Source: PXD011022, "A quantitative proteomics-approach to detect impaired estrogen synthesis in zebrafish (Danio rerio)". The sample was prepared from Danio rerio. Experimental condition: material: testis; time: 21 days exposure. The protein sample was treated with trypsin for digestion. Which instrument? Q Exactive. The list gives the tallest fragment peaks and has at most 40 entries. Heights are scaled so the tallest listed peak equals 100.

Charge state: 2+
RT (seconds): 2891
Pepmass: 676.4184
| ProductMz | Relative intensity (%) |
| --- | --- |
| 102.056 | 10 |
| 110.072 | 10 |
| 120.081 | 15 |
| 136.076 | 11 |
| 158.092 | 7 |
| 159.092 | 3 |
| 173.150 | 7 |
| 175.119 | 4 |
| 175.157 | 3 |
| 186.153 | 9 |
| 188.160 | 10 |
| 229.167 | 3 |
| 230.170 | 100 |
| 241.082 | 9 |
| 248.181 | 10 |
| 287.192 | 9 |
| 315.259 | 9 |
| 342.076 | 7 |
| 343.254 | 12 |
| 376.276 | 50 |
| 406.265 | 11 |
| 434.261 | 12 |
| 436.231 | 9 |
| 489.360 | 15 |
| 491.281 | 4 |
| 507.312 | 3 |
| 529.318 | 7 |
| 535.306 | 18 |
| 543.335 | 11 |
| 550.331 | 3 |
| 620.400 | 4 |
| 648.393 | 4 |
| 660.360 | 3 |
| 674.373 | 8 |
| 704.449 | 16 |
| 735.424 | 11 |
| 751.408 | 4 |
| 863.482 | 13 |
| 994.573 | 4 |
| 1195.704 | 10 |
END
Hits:
1. [+229.1629]-GFTISQLK[+229.1629] (confidence 0.99)
Mods: a TMT 6/10/11-plex tag on the N-terminus and a TMT 6/10/11-plex tag on K8 | Chemical formula: C57[13C]8H108N12[15N]2O16 | Calculated mass: 1350.8277 Da | Precursor error: -4.0 ppm | Cleavages seen: 7 of 7 | Neutral mass: 1350.822 Da | Order not fixed by the main ion series: none
Peak labels: 376.276: y1, 489.360: y2, 704.449: y4, 287.192: b1, 434.261: b2, 535.306: b3, 648.393: b4, 735.424: b5, 863.482: b6, 406.265: a2, 507.312: a3, 620.400: a4, 120.081: immonium F, 230.170: whole tag